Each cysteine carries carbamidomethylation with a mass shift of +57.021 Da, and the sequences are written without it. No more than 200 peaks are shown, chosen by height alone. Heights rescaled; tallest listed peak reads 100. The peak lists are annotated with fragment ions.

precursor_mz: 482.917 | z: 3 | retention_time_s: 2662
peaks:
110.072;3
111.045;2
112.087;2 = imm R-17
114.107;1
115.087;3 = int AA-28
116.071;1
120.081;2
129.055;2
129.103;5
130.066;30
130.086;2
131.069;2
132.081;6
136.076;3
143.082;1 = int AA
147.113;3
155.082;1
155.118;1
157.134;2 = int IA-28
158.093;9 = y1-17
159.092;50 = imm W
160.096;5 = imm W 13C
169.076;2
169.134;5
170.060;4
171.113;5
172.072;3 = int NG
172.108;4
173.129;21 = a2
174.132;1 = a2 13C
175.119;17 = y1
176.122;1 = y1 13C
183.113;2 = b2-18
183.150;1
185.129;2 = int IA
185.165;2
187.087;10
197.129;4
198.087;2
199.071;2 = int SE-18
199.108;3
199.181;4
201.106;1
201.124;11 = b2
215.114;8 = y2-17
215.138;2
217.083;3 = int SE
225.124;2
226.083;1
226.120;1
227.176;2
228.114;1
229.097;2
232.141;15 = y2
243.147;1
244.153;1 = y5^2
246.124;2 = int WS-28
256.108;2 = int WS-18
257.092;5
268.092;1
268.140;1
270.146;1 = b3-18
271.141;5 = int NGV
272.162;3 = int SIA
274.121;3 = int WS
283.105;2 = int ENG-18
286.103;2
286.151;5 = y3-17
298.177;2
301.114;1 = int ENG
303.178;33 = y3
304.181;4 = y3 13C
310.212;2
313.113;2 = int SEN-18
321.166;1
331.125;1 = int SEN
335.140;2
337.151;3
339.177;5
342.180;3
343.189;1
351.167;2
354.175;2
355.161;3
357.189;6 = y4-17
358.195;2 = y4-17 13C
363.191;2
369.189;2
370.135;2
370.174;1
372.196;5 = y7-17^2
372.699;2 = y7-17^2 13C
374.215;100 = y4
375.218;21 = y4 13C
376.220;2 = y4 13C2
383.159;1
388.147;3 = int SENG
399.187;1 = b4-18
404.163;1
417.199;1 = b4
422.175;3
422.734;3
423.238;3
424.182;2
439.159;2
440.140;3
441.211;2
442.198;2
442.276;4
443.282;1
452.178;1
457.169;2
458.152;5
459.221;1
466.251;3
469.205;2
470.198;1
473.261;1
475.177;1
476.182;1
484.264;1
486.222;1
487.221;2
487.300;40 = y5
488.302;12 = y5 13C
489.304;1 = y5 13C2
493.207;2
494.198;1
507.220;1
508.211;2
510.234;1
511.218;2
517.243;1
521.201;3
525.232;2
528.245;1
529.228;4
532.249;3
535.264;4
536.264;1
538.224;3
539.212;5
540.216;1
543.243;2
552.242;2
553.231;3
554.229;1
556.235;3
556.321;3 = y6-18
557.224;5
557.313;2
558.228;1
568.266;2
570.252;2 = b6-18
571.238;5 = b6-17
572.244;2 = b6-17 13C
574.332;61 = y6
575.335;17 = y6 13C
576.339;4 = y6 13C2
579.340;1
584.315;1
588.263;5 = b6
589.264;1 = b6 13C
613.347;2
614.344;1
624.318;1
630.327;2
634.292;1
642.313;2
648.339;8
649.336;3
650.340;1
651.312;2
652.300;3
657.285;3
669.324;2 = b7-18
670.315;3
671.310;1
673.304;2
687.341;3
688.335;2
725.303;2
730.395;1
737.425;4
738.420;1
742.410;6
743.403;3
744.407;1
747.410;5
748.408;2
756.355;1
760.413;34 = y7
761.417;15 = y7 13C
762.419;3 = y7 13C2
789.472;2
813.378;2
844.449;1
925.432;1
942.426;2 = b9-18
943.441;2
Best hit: ISSENGVWSIAAGR - near certain
PTMs: none
Molecular formula: C62H99N19O21
Calculated monoisotopic mass: 1445.7263 Da
Backbone bonds with an ion: 10 of 13
Source protein: Alsin (ALS2, Q96Q42)
Protein positions: 606-619
Order taken from the database: I1-S2, S3-E4, N5-G6

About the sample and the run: Material from Homo sapiens was analysed. The digesting enzyme was trypsin. Fragmentation by HCD.